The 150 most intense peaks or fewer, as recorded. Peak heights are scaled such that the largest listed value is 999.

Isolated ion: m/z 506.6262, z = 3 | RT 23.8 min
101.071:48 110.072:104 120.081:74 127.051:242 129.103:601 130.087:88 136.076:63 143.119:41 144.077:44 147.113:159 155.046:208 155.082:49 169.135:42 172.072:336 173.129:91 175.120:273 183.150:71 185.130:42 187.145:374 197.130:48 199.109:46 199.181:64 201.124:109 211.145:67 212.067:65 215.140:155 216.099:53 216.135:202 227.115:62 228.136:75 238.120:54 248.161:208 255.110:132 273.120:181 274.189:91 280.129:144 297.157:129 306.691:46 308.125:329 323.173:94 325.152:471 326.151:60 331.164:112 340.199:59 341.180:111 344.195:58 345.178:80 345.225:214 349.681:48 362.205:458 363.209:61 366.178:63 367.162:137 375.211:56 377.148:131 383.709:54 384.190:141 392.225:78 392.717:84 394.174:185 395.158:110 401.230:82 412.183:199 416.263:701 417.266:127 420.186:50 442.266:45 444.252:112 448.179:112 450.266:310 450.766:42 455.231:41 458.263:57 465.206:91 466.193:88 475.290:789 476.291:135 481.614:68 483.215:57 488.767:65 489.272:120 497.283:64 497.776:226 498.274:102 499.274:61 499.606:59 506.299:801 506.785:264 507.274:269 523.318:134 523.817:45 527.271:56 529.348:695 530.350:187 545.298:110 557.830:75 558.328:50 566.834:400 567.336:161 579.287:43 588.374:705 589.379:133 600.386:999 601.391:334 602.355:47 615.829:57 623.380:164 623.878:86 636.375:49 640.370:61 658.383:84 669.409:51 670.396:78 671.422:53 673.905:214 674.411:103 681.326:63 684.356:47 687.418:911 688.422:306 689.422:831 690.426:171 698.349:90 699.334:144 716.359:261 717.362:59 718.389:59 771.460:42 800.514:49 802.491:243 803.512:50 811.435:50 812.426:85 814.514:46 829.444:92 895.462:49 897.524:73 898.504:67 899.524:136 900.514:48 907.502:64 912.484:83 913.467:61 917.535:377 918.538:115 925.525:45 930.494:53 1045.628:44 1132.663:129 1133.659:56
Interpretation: GNTISKDITLINTK (prob. 99%)
Modifications: none | Chemical formula: C65H116N18O23 | Intensity explained: 40% | Cleavages seen: 12 of 13 | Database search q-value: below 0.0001
Peak identities: 129.103 (y1-H2O+); 130.087 (y1-NH3+); 144.077 (a2+); 147.113 (y1+); 155.046 (b2-NH3+); 172.072 (b2+); 248.161 (y2+); 255.110 (b3-H2O+); 273.120 (b3+); 331.164 (internal-SKD); 344.195 (y3-H2O+); 345.178 (y3-NH3+); 349.681 (b7-H2O++); 362.205 (y3+); 363.209 (y3+ 13C); 442.266 (internal-TLIN); 450.266 (y8-H2O++); 450.766 (y8-H2O++ 13C); 455.231 (b5-H2O+); 458.263 (y4-NH3+); 475.290 (y4+); 476.291 (y4+ 13C); 523.318 (y9++); 523.817 (y9++ 13C); 557.830 (y10-H2O++); 558.328 (y10-H2O++ 13C); 566.834 (y10++); 567.336 (y10++ 13C); 588.374 (y5+); 589.379 (y5+ 13C); 623.380 (y11++); 623.878 (y11++ 13C); 673.905 (y12++); 674.411 (y12++ 13C); 689.422 (y6+); 690.426 (y6+ 13C); 698.349 (b7-H2O+); 699.334 (b7-NH3+); 716.359 (b7+); 717.362 (b7+ 13C); 811.435 (b8-H2O+); 812.426 (b8-NH3+); 829.444 (b8+); 899.524 (y8-H2O+); 900.514 (y8-NH3+); 912.484 (b9-H2O+); 913.467 (b9-NH3+); 917.535 (y8+); 918.538 (y8+ 13C); 930.494 (b9+); 1045.628 (y9+); 1132.663 (y10+); 1133.659 (y10+ 13C)

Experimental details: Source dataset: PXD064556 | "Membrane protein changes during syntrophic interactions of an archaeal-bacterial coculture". The study's record names Nitratidesulfovibrio vulgaris str. Hildenborough and Methanococcus maripaludis S2. Proteolytic enzyme: trypsin. Fragmentation was carried out by HCD, with Orbitrap Exploris 480 as the instrument.